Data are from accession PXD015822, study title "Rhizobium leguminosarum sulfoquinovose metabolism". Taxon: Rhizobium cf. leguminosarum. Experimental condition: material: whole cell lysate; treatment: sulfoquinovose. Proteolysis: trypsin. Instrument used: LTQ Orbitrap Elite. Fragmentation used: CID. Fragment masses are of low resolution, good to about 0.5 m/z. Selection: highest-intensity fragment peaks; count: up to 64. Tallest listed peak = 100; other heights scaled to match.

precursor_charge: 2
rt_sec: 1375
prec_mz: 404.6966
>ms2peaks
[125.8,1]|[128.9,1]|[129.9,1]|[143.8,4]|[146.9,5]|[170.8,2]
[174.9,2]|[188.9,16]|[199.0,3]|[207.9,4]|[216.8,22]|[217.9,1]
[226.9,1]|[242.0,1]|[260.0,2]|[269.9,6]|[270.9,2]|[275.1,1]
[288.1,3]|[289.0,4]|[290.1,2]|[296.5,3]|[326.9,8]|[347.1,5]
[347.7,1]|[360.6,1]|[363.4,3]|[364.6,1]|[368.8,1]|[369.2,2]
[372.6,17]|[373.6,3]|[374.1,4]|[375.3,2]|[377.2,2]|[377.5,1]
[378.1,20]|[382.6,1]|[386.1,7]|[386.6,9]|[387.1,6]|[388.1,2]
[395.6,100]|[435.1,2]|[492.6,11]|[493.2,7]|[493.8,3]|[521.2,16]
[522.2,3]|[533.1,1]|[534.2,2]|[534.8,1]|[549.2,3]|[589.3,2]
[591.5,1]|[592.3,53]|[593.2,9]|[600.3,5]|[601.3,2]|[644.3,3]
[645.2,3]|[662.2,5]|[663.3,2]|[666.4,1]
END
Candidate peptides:
1. DTAM(+15.99)NIK | confident
Theoretical neutral mass: 807.3797 Da
Precursor error: -1.2 ppm
Matched intensity: 62%
Backbone bonds with an ion: 6 of 6
Order not fixed by the main ion series: none
What each peak is: 395.6 prec-H2O²⁺; 592.3 y_5; 216.8 b_2; 188.9 a_2; 521.2 y_4; 593.2 y_5 13C; 269.9 b_3-H2O; 662.2 b_6; 347.1 y_6²⁺; 146.9 y_1; 374.1 y_3; 549.2 b_5; 199.0 b_2-H2O; 645.2 b_6-NH3; 522.2 y_4 13C; 644.3 b_6-H2O; 288.1 b_3; 663.3 b_6 13C